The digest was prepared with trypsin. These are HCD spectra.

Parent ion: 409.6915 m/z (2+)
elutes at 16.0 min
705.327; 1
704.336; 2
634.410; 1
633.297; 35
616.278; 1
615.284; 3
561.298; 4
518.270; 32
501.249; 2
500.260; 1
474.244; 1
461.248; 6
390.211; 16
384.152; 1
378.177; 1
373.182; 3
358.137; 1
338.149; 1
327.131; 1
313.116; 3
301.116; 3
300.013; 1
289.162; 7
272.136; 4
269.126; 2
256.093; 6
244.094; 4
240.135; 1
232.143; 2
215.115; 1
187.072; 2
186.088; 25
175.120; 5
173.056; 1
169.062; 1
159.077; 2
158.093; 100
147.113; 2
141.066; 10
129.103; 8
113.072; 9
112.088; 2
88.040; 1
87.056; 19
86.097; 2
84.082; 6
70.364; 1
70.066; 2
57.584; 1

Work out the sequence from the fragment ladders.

Precursor m/z 409.6915 at 2+ works out to 817.368 Da neutral mass.

y series, C-terminal end first, starting from the mass of water plus a proton (19.018):
y1 175.120: +156.102 = R
y2 232.143: +57.023 = G
y3 289.162: +57.019 = G
y4 390.211: +101.049 = T
y5 461.248: +71.037 = A
y6 518.270: +57.022 = G
y7 633.297: +115.027 = D
y8 704.336: +71.039 = A
Step from the last y ion to MH+: 114.04 = G with the terminal +57.02

b series, read from the N-terminus, starting from a proton (1.007):
b2 186.088: +185.081 = possibly A + N, or G + Q
b3 301.116: +115.028 = D
b4 358.137: +57.021 = G

Match = [Carbamidomethyl]-GADGATGGR, mass (calc.) = 817.368 Da.

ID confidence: 85%
Fragment assignments: 87.056 a_1 | 88.040 immonium D | 112.088 immonium R-NH3 | 141.066 TG-H2O internal | 158.093 a_2 | 159.077 TG internal | 173.056 DG internal | 175.120 y_1 | 186.088 b_2 | 187.072 AD internal | 215.115 y_2-NH3 | 232.143 y_2 | 244.094 ADG internal | 272.136 y_3-NH3 | 289.162 y_3 | 301.116 b_3 | 358.137 b_4 | 373.182 y_4-NH3 | 390.211 y_4 | 461.248 y_5 | 500.260 y_6-H2O | 518.270 y_6 | 615.284 y_7-H2O | 633.297 y_7 | 704.336 y_8